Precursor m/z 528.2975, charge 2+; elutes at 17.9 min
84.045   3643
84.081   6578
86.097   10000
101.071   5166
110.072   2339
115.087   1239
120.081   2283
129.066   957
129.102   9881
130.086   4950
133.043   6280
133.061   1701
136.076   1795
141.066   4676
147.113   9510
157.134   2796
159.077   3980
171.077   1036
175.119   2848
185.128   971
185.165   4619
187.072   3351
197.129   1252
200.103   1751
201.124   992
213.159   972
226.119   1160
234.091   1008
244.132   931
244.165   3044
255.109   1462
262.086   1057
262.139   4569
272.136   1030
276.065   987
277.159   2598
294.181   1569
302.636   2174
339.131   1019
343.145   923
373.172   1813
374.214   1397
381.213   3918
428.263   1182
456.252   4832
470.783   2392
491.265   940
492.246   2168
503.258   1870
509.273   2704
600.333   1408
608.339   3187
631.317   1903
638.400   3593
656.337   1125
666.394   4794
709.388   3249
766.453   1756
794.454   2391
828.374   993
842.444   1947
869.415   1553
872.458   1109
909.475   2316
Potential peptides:
- DRLAPLQDK, 0.99
Chemical formula: C45H78N14O15; Intensity explained: 50%; Bonds covered: 7 of 8; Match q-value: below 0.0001; Protein's organism: Echinococcus multilocularis; Stretches of unproven order: L3-A4
Peak labels: immonium Q-NH3 at 84.045; immonium K-NH3 at 84.081; immonium L/I at 86.097; immonium Q at 101.071; y1-H2O+ at 129.102; y1-NH3+ at 130.086; y1+ at 147.113; y2-H2O+ at 244.132; b2-NH3+ at 255.109; y2+ at 262.139; b2+ at 272.136; b5++ at 277.159; y3-NH3+ at 373.172; a4+ at 428.263; b4+ at 456.252; y8++ at 470.783; y5+ at 600.333; a6+ at 638.400; b6+ at 666.394; y7-H2O+ at 766.453; b7+ at 794.454; b8+ at 909.475
Probably co-isolated: ADC(+57.02)TVQSFK, charge 2, m/z 528.25; its peaks: b2+ at 187.072; y2+ at 294.181; y3+ at 381.213; y4+ at 509.273; y5+ at 608.339; y6+ at 709.388; y7+ at 869.415

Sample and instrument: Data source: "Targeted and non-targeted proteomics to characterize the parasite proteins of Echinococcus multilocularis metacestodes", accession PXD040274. Source species: Echinococcus multilocularis. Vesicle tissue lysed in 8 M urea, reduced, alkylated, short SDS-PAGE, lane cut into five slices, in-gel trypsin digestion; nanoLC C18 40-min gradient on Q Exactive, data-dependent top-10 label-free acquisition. Proteolysis was carried out with trypsin. Fragmentation mode: HCD.